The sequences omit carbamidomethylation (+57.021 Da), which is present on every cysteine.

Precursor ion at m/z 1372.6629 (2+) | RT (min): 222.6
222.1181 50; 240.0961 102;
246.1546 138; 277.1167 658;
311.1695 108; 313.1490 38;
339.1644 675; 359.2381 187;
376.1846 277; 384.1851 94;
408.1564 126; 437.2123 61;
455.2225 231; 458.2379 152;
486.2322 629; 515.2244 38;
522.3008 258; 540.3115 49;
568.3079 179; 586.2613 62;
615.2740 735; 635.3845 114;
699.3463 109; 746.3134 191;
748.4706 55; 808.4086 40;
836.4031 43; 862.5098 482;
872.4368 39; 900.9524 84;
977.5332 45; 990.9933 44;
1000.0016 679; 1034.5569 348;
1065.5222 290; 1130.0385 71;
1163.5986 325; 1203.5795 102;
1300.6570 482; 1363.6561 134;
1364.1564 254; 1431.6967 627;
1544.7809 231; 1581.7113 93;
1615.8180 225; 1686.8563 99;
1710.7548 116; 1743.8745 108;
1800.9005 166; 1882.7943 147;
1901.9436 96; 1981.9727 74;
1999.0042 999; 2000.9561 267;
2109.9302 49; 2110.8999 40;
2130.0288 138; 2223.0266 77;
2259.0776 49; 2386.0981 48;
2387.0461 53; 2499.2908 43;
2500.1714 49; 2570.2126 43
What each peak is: 246.1546 = y2 +AR, 359.2381 = y3 +L, 522.3008 = y4 +Y, 635.3845 = y5 +L, 748.4706 = y6 +L, 862.5098 = y7 +N, 977.5332 = y8 +D, 1034.5569 = y9 +G, 1163.5986 = y10 +E, 1300.6570 = y11 +H, 1431.6967 = y12 +M, 1544.7809 = y13 +I, 1615.8180 = y14 +A, 808.4086 = y14^2+, 1686.8563 = y15 +A, 1743.8745 = y16 +G, 872.4368 = y16^2+, 1800.9005 = y17 +G, 900.9524 = y17^2+, 1901.9436 = y18 +T, 1999.0042 = y19 +P, 1000.0016 = y19^2+, 2130.0288 = y20 +M, 1065.5222 = y20^2+, 2259.0776 = y21 +E, 1130.0385 = y21^2+, 1203.5795 = y22^2+ +F, 240.0961 = b2 +[-17.0265]-QQ, 339.1644 = b3 +V, 486.2322 = b4 +F, 615.2740 = b5 +E, 746.3134 = b6 +M, 1581.7113 = b15, 1710.7548 = b16 +E, 1882.7943 = b18 +GD, 2109.9302 = b20 +NL, 2223.0266 = b21 +L, 2570.2126 = b24 +YLA, 1981.9727 = y19-17, 990.9933 = y19-18^2+, 311.1695 = a3, 458.2379 = a4, 1363.6561 = precursor-18^2+, 277.1167 = internal FE, 313.1490 = internal PTGG, 376.1846 = internal VFE, 384.1851 = internal PTGGA, 408.1564 = internal FEM, 455.2225 = internal PTGGAA, 1364.1564 = precursor-18^2+ isotope
Best hit: [-17.0265]-QQVFEMPTGGAAIMHEGDNLLYLAR (99%)
PTMs: cyclisation to pyroglutamate on the N-terminus
Elemental formula: C121H186N32O37S2
Explained intensity: 91%
Bonds covered: 23 of 24
Precursor neutral mass: 2743.311 Da
Residues the ladder does not order: Q1-Q2

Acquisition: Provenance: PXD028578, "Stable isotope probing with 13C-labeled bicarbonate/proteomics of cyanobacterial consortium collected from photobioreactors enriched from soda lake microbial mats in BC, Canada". The sample is from Phormidium sp. OSCR. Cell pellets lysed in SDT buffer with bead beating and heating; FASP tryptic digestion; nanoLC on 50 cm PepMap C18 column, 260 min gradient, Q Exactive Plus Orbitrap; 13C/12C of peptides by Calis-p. The sample was digested using trypsin. Tandem mass spectra were obtained by HCD.